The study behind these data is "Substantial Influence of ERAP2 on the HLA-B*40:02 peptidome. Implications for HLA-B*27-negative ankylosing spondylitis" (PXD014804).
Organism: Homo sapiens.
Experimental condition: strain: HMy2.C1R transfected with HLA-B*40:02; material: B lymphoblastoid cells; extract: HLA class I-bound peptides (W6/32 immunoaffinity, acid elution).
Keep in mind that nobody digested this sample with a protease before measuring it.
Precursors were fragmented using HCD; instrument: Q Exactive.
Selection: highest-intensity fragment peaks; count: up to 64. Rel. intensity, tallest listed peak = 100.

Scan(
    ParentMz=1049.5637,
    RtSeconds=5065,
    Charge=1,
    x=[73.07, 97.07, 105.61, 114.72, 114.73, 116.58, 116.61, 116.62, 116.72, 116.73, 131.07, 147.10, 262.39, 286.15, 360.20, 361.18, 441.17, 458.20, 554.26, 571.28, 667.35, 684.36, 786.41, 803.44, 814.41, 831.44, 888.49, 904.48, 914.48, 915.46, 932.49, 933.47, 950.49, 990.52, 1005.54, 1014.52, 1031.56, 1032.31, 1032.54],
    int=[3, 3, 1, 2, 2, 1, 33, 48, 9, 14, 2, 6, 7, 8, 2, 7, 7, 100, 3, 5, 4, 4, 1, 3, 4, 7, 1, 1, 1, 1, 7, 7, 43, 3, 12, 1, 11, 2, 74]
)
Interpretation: REGDLLFTV
Match probability: 0.99
PTMs: none; Error: +1.1 ppm; Backbone bonds with an ion: 6 of 8; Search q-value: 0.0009; Source protein: Eukaryotic translation initiation factor 3 subunit I (EIF3I, Q13347); Location: 20-28; Protein's organism: Homo sapiens; Precursor neutral mass: 1048.556 Da; Residues whose order the peaks leave open: R1-E2, G3-D4
Ion assignments: 458.20 -> b4; 1032.54 -> parent-NH3; 1031.56 -> parent-H2O; 286.15 -> b2; 932.49 -> b8; 831.44 -> b7; 441.17 -> b4-NH3; 571.28 -> b5; 814.41 -> b7-NH3; 667.35 -> b6-NH3; 684.36 -> b6; 803.44 -> a7; 554.26 -> b5-NH3; 915.46 -> b8-NH3; 904.48 -> a8